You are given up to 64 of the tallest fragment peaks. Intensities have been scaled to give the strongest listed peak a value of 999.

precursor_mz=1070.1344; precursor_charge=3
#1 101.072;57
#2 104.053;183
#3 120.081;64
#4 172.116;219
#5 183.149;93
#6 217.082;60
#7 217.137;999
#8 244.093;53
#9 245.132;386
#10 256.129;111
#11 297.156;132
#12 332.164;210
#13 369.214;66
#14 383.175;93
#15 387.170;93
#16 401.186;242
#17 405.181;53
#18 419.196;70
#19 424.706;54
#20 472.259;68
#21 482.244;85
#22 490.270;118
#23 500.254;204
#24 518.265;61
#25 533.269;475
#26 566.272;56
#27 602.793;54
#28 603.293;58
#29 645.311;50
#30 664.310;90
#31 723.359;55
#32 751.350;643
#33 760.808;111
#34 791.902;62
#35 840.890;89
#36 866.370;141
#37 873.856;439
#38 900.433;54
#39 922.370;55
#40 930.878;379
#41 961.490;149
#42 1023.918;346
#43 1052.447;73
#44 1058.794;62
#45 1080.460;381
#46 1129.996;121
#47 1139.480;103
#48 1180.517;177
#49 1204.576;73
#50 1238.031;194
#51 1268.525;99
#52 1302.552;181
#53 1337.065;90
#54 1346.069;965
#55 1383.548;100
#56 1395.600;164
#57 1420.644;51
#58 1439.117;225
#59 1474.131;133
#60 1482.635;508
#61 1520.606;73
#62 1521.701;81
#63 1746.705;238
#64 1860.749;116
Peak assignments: 533.269 y5; 664.310 y6 +M; 866.370 y8 +DS; 1052.447 y9 +W; 1139.480 y10 +S; 1268.525 y11 +E; 1383.548 y12 +D; 1520.606 y13 +H; 760.808 y13^2; 1746.705 y15 +PE; 873.856 y15^2; 1860.749 y16 +N; 930.878 y16^2; 1023.918 y17^2 +W; 1080.460 y18^2 +L; 1129.996 y19^2 +V; 1180.517 y20^2 +T; 1238.031 y21^2 +D; 1302.552 y22^2 +E; 1346.069 y23^2 +S; 1395.600 y24^2 +V; 1439.117 y25^2 +S; 1482.635 y26^2 +S; 245.132 b2 +ML; 332.164 b3 +S; 419.196 b4 +S; 518.265 b5 +V; 1474.131 b26^2; 922.370 y16-17^2; 1337.065 y23-18^2; 401.186 b4-18; 500.254 b5-18; 217.137 a2; 490.270 a5; 217.082 internal SE; 104.053 M immonium
Sequence: MLSSVSEDTVLWNPEHDESWDSMPSSSR, 99%
Mods: none
Share of listed intensity explained: 75%
Species: Homo sapiens
Measured neutral mass: 3207.381 Da
Order not fixed by the main ion series: M1-L2, P14-E15, D21-S22, P24-S26, S27-R28

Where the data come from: Sample origin: Homo sapiens. The sample: strain: U2OS; material: cells; method: Q Exactive HF; fraction: F3. The protease here was trypsin. Peptide fragmentation: HCD.